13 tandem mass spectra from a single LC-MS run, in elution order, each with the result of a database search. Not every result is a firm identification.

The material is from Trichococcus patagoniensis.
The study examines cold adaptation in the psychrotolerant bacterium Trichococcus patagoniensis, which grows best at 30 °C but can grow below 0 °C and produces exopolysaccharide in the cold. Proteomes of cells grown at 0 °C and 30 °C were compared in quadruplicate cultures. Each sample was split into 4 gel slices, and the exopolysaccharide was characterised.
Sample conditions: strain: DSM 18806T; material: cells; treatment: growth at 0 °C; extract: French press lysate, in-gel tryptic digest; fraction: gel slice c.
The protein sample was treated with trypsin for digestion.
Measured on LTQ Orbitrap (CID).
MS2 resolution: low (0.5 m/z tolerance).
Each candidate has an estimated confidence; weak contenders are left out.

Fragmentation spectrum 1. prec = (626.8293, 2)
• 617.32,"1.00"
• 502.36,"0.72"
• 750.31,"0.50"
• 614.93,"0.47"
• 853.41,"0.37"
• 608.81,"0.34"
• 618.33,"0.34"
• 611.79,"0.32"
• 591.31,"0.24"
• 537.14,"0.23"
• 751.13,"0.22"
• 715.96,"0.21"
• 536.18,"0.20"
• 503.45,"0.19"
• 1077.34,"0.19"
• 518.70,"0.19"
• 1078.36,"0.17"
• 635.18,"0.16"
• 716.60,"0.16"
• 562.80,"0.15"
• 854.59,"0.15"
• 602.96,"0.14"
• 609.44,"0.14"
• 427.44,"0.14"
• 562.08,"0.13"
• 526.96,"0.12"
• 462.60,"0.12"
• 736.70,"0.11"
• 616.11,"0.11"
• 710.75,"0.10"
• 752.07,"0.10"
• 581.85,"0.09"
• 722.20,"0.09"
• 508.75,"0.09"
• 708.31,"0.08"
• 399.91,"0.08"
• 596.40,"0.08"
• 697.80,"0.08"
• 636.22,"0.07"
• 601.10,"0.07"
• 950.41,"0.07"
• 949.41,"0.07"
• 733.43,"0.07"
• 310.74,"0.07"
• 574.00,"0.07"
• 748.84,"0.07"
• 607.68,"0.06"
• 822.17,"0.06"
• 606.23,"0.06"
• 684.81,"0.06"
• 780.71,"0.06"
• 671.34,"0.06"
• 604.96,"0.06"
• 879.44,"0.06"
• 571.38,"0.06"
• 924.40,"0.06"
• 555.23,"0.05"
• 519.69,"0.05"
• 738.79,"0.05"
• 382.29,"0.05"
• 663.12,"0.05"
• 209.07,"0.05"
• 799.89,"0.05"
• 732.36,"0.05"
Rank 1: AGAQ[+0.9840]AHVDAGAKR
P(correct): 95%
Calculated mass: 1251.6320 Da
Backbone bonds with an ion: 10 of 12
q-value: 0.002
From protein: Glyceraldehyde-3-phosphate dehydrogenase (C8U37_105161, A0A2T5IN64)
Position in protein: 104-116
Order not shown by the fragments: A3-Q4, K12-R13
Matched peaks:
b5-H2O	382.29
y8++	427.44
y9++	462.60
y5	502.36
y5 iso1	503.45
b6	537.14
y11++	562.80
y12++	591.31
y6	617.32
y6 iso1	618.33
b8-H2O	733.43
b9	822.17
y8	853.41
y8 iso1	854.59
b10	879.44
y9	924.40
b11	950.41

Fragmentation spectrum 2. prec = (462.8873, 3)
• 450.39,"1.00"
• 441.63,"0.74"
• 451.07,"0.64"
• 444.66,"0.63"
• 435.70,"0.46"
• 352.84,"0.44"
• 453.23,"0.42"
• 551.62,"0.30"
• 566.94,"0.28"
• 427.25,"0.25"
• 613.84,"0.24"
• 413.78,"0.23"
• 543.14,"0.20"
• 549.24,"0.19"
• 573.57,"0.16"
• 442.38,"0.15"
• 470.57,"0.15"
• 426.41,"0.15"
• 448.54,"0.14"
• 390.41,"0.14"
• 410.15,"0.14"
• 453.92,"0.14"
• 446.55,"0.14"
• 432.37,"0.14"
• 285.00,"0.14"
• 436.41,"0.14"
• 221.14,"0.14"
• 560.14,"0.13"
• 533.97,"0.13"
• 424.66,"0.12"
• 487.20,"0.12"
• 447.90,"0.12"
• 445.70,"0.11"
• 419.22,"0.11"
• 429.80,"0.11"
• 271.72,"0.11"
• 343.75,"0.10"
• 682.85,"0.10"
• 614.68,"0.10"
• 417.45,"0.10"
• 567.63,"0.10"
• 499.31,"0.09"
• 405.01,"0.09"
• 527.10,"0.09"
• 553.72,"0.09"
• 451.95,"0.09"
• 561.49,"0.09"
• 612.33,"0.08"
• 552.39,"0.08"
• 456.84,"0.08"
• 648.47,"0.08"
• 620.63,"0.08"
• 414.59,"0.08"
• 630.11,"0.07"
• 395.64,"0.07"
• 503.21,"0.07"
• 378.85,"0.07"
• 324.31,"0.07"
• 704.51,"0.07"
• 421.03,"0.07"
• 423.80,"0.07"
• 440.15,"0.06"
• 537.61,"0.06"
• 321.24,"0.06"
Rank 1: M[+15.9949]HEGPN[+0.9840]GSGLSRK
P(correct): 98%
Calculated mass: 1385.6358 Da
Backbone bonds with an ion: 8 of 12
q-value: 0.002
From protein: Aryl-alcohol dehydrogenase-like predicted oxidoreductase (C8U37_1158, A0A2T5IGK0)
Position in protein: 93-105
Order not shown by the fragments: M1-H2, G4-P5, S11-K13
Matched peaks:
b2	285.00
y6++	324.31
y7++	352.84
y8++	410.15
y10++	487.20
b10++	499.31
y4	503.21
y11++	551.62
y5	560.14
y7	704.51

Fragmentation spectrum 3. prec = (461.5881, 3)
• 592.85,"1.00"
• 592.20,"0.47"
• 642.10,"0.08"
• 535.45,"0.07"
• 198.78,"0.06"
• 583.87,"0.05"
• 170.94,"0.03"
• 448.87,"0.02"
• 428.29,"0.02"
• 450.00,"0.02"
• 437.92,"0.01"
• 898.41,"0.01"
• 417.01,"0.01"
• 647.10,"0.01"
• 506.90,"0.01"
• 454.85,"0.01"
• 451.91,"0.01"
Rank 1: VVN[+0.9840]GNPNVKPSTR
P(correct): 85%
Could also be: another sequence or form - 15%
Calculated mass: 1381.7314 Da
Backbone bonds with an ion: 3 of 12
From protein: Catabolite control protein A (C8U37_109115, A0A2T5IKK2)
Position in protein: 25-37
Order not shown by the fragments: G4-R13
Matched peaks:
y10++	535.45
y11-H2O++	583.87
y11++	592.85
y12++	642.10

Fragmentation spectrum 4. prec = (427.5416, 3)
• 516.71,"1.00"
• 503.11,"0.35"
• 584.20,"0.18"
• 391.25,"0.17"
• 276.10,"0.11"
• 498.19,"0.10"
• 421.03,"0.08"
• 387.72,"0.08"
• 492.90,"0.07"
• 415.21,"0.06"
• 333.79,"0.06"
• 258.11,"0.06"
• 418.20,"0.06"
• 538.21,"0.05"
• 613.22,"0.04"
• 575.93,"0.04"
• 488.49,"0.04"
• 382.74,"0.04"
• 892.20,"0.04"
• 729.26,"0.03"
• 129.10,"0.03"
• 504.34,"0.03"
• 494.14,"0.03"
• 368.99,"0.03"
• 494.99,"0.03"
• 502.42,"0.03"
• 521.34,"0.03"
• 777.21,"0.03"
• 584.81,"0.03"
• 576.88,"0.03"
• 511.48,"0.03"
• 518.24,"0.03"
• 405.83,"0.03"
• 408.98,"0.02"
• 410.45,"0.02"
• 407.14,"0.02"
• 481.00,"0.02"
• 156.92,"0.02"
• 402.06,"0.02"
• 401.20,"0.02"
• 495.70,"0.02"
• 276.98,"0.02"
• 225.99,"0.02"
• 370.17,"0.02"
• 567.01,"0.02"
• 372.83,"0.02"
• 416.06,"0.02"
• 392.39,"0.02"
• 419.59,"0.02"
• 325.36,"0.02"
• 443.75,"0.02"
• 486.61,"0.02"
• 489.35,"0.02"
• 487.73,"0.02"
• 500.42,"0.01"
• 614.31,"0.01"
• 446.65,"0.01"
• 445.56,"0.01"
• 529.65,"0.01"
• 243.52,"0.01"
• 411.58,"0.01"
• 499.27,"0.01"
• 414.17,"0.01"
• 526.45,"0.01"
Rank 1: IM[+31.9898]NKEEIDEK
P(correct): 90%
Calculated mass: 1279.5966 Da
Backbone bonds with an ion: 3 of 9
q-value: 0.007
From protein: Catabolite control protein A (C8U37_109115, A0A2T5IKK2)
Position in protein: 309-318
Order not shown by the fragments: N3-D8, E9-K10
Matched peaks:
y2	276.10
y3 or b3	391.25
y8++	503.11
y9++	584.20

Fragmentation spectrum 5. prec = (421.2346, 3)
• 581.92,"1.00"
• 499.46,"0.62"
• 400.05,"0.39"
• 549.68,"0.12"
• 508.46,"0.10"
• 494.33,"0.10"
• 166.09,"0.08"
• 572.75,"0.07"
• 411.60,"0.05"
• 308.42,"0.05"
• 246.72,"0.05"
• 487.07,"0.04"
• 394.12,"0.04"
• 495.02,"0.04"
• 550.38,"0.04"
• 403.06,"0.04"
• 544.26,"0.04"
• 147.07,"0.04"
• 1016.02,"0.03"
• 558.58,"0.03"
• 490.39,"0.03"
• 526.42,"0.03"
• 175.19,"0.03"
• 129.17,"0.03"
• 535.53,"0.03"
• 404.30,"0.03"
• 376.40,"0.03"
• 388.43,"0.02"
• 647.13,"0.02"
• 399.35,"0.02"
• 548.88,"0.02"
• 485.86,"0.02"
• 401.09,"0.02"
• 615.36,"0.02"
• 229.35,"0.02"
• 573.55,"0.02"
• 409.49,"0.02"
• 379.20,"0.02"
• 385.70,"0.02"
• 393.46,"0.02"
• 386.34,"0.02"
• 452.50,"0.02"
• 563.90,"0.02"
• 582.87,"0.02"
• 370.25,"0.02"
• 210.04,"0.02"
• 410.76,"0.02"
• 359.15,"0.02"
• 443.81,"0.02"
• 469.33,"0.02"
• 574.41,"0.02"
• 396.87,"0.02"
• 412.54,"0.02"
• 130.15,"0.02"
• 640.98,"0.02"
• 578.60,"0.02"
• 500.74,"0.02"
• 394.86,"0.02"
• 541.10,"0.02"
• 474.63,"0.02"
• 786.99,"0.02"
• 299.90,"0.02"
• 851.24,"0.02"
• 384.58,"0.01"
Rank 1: VM[+15.9949]T[+27.9949]VGDKQLVK
P(correct): 90%
Calculated mass: 1260.6748 Da
Backbone bonds with an ion: 6 of 10
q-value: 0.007
From protein: Glyceraldehyde-3-phosphate dehydrogenase (C8U37_105161, A0A2T5IN64)
Position in protein: 298-308
Order not shown by the fragments: T3-V4, G5-D6, Q8-V10
Matched peaks:
y1	147.07
b2	246.72
y7++	394.12
y4	487.07
b9-H2O++ or y9-H2O++	499.46
b9++ or y9++	508.46
b10-NH3++ or b10-H2O++	549.68
y10++	581.92
y5	615.36
b6	647.13

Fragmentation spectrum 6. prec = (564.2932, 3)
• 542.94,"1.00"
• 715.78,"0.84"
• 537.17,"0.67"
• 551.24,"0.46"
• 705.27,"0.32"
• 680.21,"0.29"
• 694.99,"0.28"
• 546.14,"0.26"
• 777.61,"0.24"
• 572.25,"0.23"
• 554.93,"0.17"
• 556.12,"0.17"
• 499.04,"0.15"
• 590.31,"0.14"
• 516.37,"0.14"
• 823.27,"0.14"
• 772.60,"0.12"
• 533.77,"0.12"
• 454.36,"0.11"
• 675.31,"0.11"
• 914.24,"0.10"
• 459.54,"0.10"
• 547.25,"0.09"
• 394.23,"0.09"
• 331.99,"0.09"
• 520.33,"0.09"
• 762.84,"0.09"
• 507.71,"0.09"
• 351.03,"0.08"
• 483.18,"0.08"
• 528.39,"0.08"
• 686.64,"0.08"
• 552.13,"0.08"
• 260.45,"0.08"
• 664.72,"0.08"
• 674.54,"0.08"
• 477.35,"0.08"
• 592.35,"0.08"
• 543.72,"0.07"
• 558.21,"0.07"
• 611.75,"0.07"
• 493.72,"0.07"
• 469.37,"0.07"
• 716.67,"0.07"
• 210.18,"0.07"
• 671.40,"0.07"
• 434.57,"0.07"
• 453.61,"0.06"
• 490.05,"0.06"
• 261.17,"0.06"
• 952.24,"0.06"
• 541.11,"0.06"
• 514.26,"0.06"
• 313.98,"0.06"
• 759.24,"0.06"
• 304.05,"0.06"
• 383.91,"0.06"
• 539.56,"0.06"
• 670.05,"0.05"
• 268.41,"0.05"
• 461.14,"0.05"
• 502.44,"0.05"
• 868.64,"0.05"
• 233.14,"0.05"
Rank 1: M[+15.9949]LAHLLKYDT[+27.9949]TQGR
P(correct): 75%
Could also be: M[+15.9949]LAHLLKYDTT[+27.9949]QGR - 10%
The fragments leave the site open.
From protein: Glyceraldehyde-3-phosphate dehydrogenase (C8U37_105161, A0A2T5IN64)
Position in protein: 40-53
Matched peaks under the best match:
b2	261.17
a3	304.05
b3-H2O	313.98
b3	331.99
y7++	434.57
y4	461.14
b8++	493.72
y8++	499.04
y9-H2O++	546.14
b9++	551.24
y5	590.31
y10++	611.75
y11++	680.21
y6	705.27
y12++	715.78
y13++	772.60
b7	823.27

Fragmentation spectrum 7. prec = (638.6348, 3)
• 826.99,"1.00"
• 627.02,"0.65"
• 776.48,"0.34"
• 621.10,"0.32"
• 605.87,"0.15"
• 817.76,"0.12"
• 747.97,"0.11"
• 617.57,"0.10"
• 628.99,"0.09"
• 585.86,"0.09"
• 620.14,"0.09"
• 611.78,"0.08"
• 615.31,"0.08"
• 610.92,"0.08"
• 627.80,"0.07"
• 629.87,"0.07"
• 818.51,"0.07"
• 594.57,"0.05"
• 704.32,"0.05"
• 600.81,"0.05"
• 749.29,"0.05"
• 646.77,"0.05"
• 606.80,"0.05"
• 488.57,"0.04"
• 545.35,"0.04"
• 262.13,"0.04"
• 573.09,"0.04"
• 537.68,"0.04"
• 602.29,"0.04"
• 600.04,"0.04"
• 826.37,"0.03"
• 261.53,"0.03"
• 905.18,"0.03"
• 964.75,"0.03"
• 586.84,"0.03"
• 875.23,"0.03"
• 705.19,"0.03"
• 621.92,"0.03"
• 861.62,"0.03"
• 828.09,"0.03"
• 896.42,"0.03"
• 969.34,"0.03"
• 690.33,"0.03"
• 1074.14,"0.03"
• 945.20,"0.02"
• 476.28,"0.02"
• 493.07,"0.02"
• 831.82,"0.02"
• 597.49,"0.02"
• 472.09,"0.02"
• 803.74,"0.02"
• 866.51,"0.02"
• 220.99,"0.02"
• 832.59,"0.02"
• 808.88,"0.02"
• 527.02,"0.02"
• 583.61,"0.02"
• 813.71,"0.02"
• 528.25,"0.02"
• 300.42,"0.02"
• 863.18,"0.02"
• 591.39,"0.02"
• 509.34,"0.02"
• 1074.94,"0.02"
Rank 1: NM[+15.9949]TGSDFAEIT[+27.9949]KTTPEK
P(correct): 35%
Could also be: NM[+15.9949]TGSDFAEITKT[+27.9949]TPEK - 25%; NM[+15.9949]TGSDFAEITKTT[+27.9949]PEK - 25%
The fragments leave the site open.
From protein: Large ribosomal subunit protein uL2 (rplB, A0A2T5IPC1)
Position in protein: 15-31
Matched peaks under the best match:
b2	262.13
y11++	646.77
y12++	704.32
y13++	747.97
y14++	776.48
y15-H2O++	817.76
y15++	826.99
b9	969.34

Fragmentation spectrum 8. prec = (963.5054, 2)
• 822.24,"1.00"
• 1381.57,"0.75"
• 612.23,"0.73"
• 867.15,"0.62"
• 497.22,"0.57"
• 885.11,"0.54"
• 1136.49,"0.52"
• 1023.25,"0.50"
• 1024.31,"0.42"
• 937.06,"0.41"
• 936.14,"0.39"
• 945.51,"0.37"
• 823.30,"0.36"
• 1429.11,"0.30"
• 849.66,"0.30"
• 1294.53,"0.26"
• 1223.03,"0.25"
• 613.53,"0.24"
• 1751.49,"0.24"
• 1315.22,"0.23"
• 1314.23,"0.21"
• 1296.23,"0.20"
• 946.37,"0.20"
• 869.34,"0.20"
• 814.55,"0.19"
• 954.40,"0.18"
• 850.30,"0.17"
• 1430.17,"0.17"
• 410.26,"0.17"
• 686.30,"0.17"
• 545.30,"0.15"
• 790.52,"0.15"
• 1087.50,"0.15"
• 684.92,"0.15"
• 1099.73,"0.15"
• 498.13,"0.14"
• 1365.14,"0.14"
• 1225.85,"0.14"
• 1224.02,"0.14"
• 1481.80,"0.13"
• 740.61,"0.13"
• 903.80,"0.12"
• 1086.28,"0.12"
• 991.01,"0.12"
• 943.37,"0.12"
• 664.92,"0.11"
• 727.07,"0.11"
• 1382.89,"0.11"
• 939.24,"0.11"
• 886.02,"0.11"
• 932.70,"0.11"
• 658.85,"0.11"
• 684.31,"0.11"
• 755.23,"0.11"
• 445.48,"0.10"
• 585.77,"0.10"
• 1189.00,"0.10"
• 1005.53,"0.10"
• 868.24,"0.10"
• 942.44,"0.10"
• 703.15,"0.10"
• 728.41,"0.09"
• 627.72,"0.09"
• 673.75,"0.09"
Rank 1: NIAFVSASLSNPIN[+0.9840]GQHR
P(correct): 95%
Calculated mass: 1924.9755 Da
Backbone bonds with an ion: 11 of 17
From protein: Catabolite control protein A (C8U37_109115, A0A2T5IKK2)
Position in protein: 182-199
Order not shown by the fragments: N1-I2, F4-V5, P12-I13, G15-R18
Matched peaks:
y4	497.22
y4 iso1	498.13
b5	545.30
y5	612.23
b7-NH3	686.30
b7	703.15
b8	790.52
y15++	814.55
y7	822.24
y7 iso1	823.30
y16++	849.66
y8	936.14
precursor-H2O++	954.40
y9	1023.25
b11-H2O	1086.28
b11-NH3	1087.50
y10	1136.49
y12	1294.53
y13	1381.57

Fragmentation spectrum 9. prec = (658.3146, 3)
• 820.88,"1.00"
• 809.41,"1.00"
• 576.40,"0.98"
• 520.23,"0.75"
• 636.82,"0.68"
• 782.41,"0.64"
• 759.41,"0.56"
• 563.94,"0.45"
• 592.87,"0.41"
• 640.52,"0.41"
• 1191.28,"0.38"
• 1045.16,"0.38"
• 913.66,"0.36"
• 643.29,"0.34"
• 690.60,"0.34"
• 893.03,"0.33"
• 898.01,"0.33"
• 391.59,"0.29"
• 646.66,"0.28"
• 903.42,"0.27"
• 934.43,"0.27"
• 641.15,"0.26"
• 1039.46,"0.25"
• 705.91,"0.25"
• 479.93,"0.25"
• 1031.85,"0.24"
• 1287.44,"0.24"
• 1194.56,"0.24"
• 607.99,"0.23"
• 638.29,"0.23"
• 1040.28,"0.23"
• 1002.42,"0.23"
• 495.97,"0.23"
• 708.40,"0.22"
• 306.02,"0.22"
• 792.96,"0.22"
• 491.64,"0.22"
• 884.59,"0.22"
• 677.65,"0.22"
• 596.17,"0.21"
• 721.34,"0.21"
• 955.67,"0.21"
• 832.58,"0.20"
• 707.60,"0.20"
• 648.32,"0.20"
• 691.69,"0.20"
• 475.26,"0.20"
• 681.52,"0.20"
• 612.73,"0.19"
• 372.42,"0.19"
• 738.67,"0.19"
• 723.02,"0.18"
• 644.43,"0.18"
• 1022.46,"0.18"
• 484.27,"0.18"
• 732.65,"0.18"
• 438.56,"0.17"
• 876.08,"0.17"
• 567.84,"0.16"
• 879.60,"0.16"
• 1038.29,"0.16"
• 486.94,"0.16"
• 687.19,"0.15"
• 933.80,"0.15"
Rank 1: GM[+15.9949]QFLDLIQEGNMGLM[+31.9898]K
P(correct): 75%
Could also be: GM[+15.9949]QFLDLIQEGNM[+31.9898]GLMK - 10%
The fragments leave the site open.
From protein: RNA polymerase sigma factor SigA (sigA, A0A2T5ILM1)
Position in protein: 163-179
Matched peaks under the best match:
y5++	306.02
y7++	391.59
y4 or b4	479.93
y9++	520.23
y10++	576.40
b5 or y5-H2O	592.87
b10++	596.17
b12++ or y12-H2O++	681.52
y12++	690.60
y7	782.41
y14++	820.88
b15++	832.58
y15++	884.59
b16++	913.66
b8	934.43
b10	1191.28

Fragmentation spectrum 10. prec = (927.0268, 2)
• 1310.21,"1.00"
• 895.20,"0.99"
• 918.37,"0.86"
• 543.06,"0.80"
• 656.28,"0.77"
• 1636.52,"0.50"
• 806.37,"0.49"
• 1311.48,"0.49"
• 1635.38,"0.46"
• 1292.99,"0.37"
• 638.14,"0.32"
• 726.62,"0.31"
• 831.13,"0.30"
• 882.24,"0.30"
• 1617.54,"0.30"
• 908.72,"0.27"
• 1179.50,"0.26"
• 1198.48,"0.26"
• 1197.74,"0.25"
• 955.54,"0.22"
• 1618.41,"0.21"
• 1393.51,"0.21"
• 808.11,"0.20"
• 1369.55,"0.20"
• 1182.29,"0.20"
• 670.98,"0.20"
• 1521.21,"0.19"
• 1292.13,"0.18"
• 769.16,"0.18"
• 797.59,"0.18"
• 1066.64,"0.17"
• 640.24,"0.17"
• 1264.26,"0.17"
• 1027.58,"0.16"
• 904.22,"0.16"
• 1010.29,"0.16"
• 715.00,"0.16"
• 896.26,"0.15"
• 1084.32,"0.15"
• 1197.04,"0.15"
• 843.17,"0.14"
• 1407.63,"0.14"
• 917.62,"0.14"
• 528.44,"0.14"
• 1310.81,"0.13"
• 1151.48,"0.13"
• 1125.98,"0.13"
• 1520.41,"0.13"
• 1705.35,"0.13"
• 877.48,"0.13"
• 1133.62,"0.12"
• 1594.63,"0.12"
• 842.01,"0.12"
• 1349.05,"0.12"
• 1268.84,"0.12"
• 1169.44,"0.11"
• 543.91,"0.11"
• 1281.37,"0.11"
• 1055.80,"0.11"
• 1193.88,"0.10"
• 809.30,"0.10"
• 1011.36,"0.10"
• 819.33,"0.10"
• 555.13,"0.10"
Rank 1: ELLES[+27.9949]AGDKLILPIDAK
P(correct): 65%
Could also be: another sequence or form - 35%
Matched peaks:
y5	543.06
y5 iso1	543.91
y6-H2O	638.14
y6	656.28
b6	670.98
y7	769.16
y15++	806.37
b8	843.17
y8	882.24
precursor-H2O++	917.62
y9	1010.29
y9 iso1	1011.36
b10	1084.32
b11-H2O	1179.50
y11	1182.29
b13	1407.63
b14	1520.41
b15-H2O	1617.54
b15-H2O iso1	1618.41

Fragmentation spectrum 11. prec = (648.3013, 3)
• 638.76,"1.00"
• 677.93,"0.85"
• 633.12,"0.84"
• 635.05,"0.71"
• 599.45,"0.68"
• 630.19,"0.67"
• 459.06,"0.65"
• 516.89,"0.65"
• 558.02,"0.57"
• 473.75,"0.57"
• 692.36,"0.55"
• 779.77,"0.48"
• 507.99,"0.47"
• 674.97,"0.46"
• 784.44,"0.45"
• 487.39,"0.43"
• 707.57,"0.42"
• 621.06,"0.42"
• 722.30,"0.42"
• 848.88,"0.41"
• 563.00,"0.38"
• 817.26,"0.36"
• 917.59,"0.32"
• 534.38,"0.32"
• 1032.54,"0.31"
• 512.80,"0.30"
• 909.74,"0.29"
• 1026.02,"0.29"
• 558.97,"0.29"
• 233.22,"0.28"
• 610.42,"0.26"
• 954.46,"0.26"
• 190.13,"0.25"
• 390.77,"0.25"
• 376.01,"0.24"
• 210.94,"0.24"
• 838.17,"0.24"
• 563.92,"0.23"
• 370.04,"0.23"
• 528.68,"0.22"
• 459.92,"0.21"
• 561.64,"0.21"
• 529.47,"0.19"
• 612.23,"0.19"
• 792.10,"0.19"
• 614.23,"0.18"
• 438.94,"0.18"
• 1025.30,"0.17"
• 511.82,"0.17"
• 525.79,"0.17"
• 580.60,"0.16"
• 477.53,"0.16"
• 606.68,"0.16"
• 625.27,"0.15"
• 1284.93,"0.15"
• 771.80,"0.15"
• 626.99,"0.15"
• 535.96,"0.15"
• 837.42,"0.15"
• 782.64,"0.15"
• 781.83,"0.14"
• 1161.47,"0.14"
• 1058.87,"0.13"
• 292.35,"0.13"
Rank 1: DMQM[+15.9949]IFQDPYASLNPR at M+1
P(correct): 30%
Could also be: DM[+15.9949]QMIFQDPYASLNPR at M+1 - 5%; another sequence or form - 65%
The fragments leave the site open.
Matched peaks under the best match:
y8++	459.06
y9++	516.89
b9++	561.64
b12++	722.30
y13++	784.44
y14++	848.88
y8	917.59
b8	1025.30
y9	1032.54

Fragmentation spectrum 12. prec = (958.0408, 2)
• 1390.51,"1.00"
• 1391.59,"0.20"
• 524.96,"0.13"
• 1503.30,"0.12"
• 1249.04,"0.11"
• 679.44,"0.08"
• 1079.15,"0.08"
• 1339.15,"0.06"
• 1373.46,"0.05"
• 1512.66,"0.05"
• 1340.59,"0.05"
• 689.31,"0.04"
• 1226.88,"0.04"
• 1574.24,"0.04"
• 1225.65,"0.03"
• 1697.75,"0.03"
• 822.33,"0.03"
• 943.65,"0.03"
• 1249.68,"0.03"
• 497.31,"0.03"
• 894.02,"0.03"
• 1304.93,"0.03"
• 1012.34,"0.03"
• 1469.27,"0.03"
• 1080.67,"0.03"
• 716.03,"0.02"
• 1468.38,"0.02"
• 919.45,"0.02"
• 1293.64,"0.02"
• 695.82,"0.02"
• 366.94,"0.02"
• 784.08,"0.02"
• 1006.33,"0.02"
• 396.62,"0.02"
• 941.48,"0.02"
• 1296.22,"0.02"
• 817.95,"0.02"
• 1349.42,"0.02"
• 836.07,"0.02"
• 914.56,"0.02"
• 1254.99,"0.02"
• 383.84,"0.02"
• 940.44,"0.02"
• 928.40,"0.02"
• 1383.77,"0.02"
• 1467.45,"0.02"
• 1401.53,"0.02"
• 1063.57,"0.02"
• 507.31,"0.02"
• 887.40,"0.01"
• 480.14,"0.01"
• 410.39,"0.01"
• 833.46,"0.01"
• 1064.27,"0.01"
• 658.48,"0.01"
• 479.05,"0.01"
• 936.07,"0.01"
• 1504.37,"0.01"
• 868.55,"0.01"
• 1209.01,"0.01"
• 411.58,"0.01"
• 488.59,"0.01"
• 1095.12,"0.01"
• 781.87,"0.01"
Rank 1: IVQALPTINYLIENN[+0.9840]AK
P(correct): 30%
Could also be: IVQALPTINYLIEN[+0.9840]NAK - 20%; another sequence or form - 50%
The fragments leave the site open.
Matched peaks under the best match:
a5	497.31
b5	524.96
y6	689.31
y12++	695.82
y11	1293.64
y12-NH3	1373.46
y12	1390.51
y12 iso1	1391.59
b15	1697.75

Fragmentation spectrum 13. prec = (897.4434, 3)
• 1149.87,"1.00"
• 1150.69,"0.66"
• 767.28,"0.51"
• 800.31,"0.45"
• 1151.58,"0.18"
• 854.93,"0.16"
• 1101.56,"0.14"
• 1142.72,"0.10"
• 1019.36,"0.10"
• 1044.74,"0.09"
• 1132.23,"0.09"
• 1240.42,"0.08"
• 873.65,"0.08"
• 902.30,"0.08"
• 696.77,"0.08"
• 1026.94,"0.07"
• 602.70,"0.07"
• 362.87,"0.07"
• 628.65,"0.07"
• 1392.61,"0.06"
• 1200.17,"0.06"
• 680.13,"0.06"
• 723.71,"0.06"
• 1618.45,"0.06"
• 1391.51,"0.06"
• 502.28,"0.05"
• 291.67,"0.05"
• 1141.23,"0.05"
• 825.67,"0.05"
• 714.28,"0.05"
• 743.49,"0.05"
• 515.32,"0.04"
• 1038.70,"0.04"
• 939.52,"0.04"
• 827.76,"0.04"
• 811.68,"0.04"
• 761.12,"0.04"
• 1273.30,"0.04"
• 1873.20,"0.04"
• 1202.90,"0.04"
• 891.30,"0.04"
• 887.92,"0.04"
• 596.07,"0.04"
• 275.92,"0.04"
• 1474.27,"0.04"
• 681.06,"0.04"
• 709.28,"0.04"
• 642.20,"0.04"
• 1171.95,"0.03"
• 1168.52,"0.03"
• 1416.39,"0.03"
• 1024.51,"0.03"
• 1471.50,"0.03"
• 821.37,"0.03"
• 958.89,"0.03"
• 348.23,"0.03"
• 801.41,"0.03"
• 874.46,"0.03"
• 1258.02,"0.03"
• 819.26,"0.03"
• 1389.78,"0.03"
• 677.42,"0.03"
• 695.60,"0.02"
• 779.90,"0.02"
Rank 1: AGYVPGKDVVLAMDAASSEFYN[+0.9840]KEK
P(correct): 60%
Could also be: another sequence or form - 40%
Matched peaks:
y4-NH3	502.28
y12++	695.60
y13++	761.12
y21+++	767.28
b16++	779.90
y23+++	854.93
y20++	1101.56
y9	1132.23
y22++	1200.17
y12	1389.78